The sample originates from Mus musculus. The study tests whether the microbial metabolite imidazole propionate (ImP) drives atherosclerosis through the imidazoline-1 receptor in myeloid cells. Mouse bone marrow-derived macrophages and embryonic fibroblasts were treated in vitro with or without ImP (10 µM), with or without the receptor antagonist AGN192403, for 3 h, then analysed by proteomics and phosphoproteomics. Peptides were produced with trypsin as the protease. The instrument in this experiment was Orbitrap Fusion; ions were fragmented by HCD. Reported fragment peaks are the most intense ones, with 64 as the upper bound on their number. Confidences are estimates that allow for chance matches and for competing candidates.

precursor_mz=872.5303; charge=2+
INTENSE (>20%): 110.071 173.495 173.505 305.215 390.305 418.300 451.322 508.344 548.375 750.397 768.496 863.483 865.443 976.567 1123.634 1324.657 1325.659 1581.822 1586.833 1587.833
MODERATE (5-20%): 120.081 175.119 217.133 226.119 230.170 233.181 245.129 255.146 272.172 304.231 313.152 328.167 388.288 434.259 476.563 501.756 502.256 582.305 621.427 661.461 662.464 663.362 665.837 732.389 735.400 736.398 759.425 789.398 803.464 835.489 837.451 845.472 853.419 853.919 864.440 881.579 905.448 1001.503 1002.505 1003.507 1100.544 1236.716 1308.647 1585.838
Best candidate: (+304.21)-TDTGALLFIGK(+304.21)
Confidence: almost certain, 99%
Not ruled out: none found
Precursor mass error: +1.9 ppm; Explained intensity: 26%; Residues whose order the peaks leave open: T1-A5
Assignments: y1+ = 451.322, y2+ = 508.344, y3+ = 621.427, y4+ = 768.496, y5+ = 881.579, b5+ = 750.397, b6+ = 863.483, b7+ = 976.567, b8+ = 1123.634, b9+ = 1236.716, b5-H2O+ = 732.389, b6-H2O+ = 845.472, a6+ = 835.489, immonium F = 120.081, cleaved tag = 305.215